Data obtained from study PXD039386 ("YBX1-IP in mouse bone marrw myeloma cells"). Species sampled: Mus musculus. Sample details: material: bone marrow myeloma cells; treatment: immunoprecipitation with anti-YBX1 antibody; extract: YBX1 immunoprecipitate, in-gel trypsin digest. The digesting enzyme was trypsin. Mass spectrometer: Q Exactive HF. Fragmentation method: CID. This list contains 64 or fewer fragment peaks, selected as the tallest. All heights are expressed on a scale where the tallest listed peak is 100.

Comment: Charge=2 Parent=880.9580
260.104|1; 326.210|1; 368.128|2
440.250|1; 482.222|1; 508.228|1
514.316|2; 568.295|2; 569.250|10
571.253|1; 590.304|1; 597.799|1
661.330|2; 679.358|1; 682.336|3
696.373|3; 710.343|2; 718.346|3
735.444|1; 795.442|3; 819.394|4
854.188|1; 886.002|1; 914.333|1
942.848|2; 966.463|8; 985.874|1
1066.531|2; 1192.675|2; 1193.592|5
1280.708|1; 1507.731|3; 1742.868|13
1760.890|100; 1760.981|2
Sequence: [+27.9949]-LLANQQVFHISC[+57.0215]FR, probable
Mods: formylation on the N-terminus and carbamidomethylation on C12; Precursor error: +10.6 ppm; Matched intensity: 77%; Backbone bonds with an ion: 9 of 13; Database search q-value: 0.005; Protein match: LIM domain and actin-binding protein 1 (Lima1, Q9ERG0); Location: 401-414; Measured neutral mass: 1759.901 Da; Order taken from the database: L1-A3, C12-R14
Fragment assignments: b3 at 326.210, b4 at 440.250, y3 at 482.222, int ISC[+57.0215]F at 508.228, y4 at 569.250, y10++ at 661.330, y5 at 682.336, b6 at 696.373, y11++ at 718.346, b7 at 795.442, y6 at 819.394, y7 at 966.463, y9 at 1193.592, parent at 1760.890